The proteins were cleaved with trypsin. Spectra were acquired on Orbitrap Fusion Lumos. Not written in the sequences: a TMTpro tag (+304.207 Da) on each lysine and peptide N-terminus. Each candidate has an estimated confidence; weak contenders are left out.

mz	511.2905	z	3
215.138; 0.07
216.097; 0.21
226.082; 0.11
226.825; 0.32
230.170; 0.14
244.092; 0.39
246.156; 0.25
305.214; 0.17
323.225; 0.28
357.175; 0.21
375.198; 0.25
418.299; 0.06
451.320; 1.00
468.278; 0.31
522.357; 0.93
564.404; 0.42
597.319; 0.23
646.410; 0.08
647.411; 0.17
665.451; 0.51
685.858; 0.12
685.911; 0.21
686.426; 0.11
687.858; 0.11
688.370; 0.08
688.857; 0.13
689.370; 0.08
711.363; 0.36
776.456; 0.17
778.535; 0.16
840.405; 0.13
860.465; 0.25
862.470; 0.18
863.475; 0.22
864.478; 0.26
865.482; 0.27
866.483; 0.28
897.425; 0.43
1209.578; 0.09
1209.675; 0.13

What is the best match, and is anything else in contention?
YENEGIAK
Match probability: 99%
Close rivals: nothing close

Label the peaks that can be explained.
305.214 → tag ion
451.320 → y1
468.278 → b1
522.357 → y2
597.319 → b2
711.363 → b3
840.405 → b4
897.425 → b5

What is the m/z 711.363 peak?
The signal at m/z 711.363 is annotated b3: the first 3 residues (YEN), charge 1+.